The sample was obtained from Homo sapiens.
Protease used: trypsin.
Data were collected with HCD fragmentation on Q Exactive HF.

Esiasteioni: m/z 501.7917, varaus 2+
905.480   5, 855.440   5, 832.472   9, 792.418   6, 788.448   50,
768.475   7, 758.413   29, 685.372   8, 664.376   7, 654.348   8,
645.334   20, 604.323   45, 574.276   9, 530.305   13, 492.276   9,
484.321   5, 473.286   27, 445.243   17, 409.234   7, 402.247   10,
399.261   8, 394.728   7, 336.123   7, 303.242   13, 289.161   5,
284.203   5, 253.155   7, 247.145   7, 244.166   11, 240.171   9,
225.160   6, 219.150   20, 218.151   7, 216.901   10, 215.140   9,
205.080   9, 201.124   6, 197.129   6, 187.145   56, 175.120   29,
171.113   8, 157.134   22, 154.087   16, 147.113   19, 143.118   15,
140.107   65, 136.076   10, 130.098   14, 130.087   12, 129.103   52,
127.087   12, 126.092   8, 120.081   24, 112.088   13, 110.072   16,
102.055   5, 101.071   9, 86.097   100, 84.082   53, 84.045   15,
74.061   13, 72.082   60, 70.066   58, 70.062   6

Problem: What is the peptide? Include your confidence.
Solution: TLK[Propionyl]MAINR, 0.90

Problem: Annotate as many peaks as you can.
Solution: Imm-L/I = 86.097 | a2 = 187.145 | y6 = 788.448 | y5 = 604.323 | y1 = 175.120 | y4 = 473.286 | Imm-R-NH3 = 112.088 | b4 = 530.305 | a1 = 74.061 | y3 = 402.247 | b2 = 215.140 | b3 = 399.261 | y6++ = 394.728 | b2-H2O = 197.129 | y2 = 289.161